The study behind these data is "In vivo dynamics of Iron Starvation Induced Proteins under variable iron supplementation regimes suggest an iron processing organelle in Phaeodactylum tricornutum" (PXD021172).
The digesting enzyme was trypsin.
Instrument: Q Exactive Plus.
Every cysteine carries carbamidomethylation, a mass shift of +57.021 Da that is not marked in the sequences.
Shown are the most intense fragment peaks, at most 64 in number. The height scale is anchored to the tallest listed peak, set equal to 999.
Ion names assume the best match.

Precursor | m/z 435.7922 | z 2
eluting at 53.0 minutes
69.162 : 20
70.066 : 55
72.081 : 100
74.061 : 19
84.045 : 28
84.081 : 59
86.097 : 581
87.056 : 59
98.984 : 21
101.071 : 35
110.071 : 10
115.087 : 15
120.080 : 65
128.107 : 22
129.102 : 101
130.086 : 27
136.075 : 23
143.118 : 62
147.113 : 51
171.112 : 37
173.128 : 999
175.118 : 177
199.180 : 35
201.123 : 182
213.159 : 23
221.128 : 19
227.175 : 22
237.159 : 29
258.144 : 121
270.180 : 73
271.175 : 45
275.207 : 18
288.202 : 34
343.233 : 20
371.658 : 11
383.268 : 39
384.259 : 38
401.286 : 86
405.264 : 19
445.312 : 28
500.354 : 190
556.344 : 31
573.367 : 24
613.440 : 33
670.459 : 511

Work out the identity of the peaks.
72.081 [Imm-V] | 86.097 [Imm-L/I] | 143.118 [internal-LG-28] | 171.112 [internal-LG] | 173.128 [a2] | 175.118 [y1] | 199.180 [internal-LI-28] | 201.123 [b2] | 213.159 [internal-LV] | 227.175 [internal-LI] | 258.144 [b3] | 270.180 [internal-GLV] | 271.175 [y2-17] | 288.202 [y2] | 384.259 [y3-17] | 401.286 [y3] | 500.354 [y4] | 613.440 [y5] | 670.459 [y6]

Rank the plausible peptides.
SLGLVLIR (confident)

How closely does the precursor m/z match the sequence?
The calculated m/z is 435.7922, so the error is 0.0 ppm.

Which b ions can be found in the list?
b2 and b3.